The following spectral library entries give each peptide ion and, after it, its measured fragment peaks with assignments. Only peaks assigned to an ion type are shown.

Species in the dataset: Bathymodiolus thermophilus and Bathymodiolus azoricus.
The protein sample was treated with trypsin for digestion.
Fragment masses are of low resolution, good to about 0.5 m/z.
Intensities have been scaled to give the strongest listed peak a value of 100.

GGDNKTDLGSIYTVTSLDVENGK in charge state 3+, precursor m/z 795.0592
-----
[447.4:24] y4
[546.3:28] y5
[661.4:93] y6
[662.5:49] y6+i
[711.6:40] b14(2+)
[761.7:29] b15(2+)
[774.5:69] y7
[775.4:33] y7+i
[861.6:74] y8
[919.6:24] b18(2+)
[962.5:100] y9
[963.5:41] y9+i
[969.1:39] b19(2+)
[1033.7:86] b20(2+)
[1058.5:24] b11
[1059.5:18] b11+i
[1061.5:25] y10
[1090.6:34] b21(2+)
-----
Confidence in the match: very high

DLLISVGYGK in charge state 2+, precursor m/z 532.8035
-----
[201.2:43] a2
[229.1:40] b2
[342.3:61] b3
[367.3:17] y3
[424.2:21] y4
[455.4:38] b4
[523.1:38] y5
[610.4:89] y6
[611.5:31] y6+i
[723.4:100] y7
[724.5:33] y7+i
[836.6:63] y8
[837.6:38] y8+i
[861.5:13] b8
-----
Confidence in the match: very high

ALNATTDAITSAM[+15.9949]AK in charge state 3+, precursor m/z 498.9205
-----
[185.2:6] b2
[312.7:17] y6(2+)
[369.3:8] y7(2+)
[379.8:5] b8(2+)
[427.3:7] b9-H2O(2+)
[436.4:59] y4 or b9(2+)
[487.0:100] b10(2+)
[521.5:23] b11-H2O(2+)
[523.3:36] y5
[524.3:5] y5+i
[563.3:13] y11(2+)
[624.4:85] y6
[625.3:19] y6+i
[646.8:20] y13-H2O(2+)
[655.9:30] y13(2+)
[687.5:4] b7
[741.4:5] b8-NH3
[758.5:44] b8
[759.4:14] b8+i
[853.6:5] b9-H2O
[871.4:11] b9
-----
Confidence in the match: very high

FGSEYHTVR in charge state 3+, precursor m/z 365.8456
-----
[120.0:17] immonium F
[177.1:5] a2
[205.1:7] b2
[338.4:21] y5(2+)
[360.0:29] prec-H2O(3+)
[421.3:2] b4
[446.4:56] y7(2+)
[466.0:26] y8-H2O(2+)
[474.9:100] y8(2+)
-----
Confidence in the match: very high

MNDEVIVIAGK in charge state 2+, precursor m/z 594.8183
-----
[204.1:11] y2
[229.1:11] b2-NH3
[246.1:26] b2
[275.3:38] y3
[361.2:23] b3
[388.3:64] y4
[473.2:15] b4-NH3
[487.3:65] y5
[488.5:10] y5+i
[490.2:27] b4
[572.2:32] b5-NH3
[573.2:13] b5-NH3+i
[583.4:11] y6-NH3
[585.6:58] prec-H2O(2+)
[600.4:55] y6
[601.4:16] y6+i
[685.4:18] b6-NH3
[699.5:63] y7
[700.5:24] y7+i
[702.4:12] b6
[784.4:24] b7-NH3
[801.4:21] b7
[828.6:34] y8
[829.5:14] y8+i
[897.6:11] b8-NH3
[914.5:18] b8
[943.5:100] y9
[944.5:42] y9+i
[985.5:19] b9
[1057.6:36] y10
[1058.6:21] y10+i
-----
Confidence in the match: very high